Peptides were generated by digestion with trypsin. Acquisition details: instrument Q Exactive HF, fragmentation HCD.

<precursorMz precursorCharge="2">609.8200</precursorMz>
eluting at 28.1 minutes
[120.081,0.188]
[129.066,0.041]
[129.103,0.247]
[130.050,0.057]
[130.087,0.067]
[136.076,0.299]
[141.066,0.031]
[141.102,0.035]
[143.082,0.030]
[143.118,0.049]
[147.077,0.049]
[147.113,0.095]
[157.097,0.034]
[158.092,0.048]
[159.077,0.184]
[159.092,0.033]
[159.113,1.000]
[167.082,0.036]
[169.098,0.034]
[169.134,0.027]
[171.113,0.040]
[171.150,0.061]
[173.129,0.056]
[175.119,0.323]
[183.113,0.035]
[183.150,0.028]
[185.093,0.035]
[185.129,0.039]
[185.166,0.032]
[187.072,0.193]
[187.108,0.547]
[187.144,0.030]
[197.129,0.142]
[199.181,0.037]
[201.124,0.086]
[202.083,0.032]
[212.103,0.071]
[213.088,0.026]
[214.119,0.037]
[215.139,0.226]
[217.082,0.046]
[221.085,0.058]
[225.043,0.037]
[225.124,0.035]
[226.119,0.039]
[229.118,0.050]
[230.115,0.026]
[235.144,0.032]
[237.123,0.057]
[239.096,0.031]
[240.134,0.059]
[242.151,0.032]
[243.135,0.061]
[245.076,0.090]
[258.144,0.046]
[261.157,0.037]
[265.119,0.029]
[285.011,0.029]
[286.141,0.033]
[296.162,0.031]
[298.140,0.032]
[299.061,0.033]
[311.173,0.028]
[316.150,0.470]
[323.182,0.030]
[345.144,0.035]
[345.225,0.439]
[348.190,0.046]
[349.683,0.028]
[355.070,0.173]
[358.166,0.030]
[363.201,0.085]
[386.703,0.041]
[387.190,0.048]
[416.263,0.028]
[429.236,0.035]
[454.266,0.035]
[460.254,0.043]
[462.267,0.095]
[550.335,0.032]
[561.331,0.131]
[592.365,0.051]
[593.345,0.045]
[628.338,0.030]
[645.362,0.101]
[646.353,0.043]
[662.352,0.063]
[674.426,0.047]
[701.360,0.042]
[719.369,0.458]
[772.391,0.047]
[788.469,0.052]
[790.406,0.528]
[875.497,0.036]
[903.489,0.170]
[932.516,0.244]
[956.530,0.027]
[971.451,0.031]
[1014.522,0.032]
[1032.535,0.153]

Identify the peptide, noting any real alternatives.
1) SVEIAGTTDGIR (almost certain)

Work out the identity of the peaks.
- internal-AG, 129.066
- internal-GT-H2O, 141.066
- internal-GI-CO, 143.118
- y1-NH3, 158.092
- internal-GT, 159.077
- a2, 159.113
- b2-H2O, 169.098
- internal-GI, 171.113
- y1, 175.119
- internal-IA, 185.129
- b2, 187.108
- internal-VE-CO, 201.124
- internal-AGT-H2O, 212.103
- internal-EI-CO, 215.139
- internal-TD, 217.082
- internal-EI-H2O, 225.124
- internal-VE, 229.118
- internal-AGT, 230.115
- internal-IAG, 242.151
- internal-EI, 243.135
- internal-DGI, 286.141
- b3-H2O, 298.140
- b3, 316.150
- y3, 345.225
- y8-H2O^2, 386.703
- y8-NH3^2, 387.190
- b4, 429.236
- y4, 460.254
- y6, 662.352
- y7-H2O, 701.360
- y7, 719.369
- y8-H2O, 772.391
- y8, 790.406
- y9, 903.489
- y10-H2O, 1014.522
- y10, 1032.535